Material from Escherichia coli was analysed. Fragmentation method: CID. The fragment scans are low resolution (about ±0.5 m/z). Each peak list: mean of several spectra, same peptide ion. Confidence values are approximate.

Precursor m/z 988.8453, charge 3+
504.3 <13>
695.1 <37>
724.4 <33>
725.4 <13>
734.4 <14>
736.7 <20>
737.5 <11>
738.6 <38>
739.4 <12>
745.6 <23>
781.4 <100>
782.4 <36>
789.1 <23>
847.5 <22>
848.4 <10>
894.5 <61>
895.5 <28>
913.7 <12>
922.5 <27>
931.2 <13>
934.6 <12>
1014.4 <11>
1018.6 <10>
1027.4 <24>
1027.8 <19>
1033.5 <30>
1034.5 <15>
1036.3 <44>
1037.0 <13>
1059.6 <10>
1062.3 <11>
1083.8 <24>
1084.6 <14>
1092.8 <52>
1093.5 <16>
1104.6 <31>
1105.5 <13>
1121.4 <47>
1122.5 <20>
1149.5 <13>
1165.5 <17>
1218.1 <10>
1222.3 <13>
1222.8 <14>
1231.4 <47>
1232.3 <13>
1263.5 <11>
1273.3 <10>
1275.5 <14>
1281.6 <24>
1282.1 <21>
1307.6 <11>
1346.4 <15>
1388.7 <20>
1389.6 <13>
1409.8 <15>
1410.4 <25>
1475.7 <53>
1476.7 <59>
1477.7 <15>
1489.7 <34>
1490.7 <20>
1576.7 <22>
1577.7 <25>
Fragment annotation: 781.4 = y7+ | 894.5 = y8+ | 1476.7 = y13+ isotope | 1475.7 = y13+ | 1092.8 = b20++ | 1121.4 = y10+ or b21++ | 1231.4 = b23++ | 1036.3 = b19++ | 738.6 = y13++ | 695.1 = b13++ | 782.4 = y7+ isotope | 1489.7 = b14+ | 724.4 = y6+ | 1104.6 = b10+ | 1033.5 = b9+ | 895.5 = y8+ isotope | 1577.7 = y14+ isotope | 1281.6 = b24++ or y24-H2O++ | 745.6 = b14++ | 789.1 = y14++ | 1576.7 = y14+ | 847.5 = b7+ | 1388.7 = b13+ | 1490.7 = b14+ isotope | 1034.5 = b9+ isotope | 1409.8 = b26++ | 1275.5 = b12+ | 734.4 = b6+ | 504.3 = y4+ | 725.4 = y6+ isotope | 1105.5 = b10+ isotope | 1222.3 = b23-H2O++ | 1389.6 = b13+ isotope | 1149.5 = b22++ | 931.2 = y17++ | 934.6 = b8+ | 1307.6 = y11+ | 848.4 = b7+ isotope | 1059.6 = y20++
Rank 1: RVEGYEISVAGNITPAWQVIGGYTQQK
Confidence: confident
Runners-up: none close
Modified residues: none; Molecular formula: C133H206N36O41; Source protein: Catecholate siderophore receptor Fiu (fiu, P75780); Position in protein: 612-638; Taxon: Escherichia coli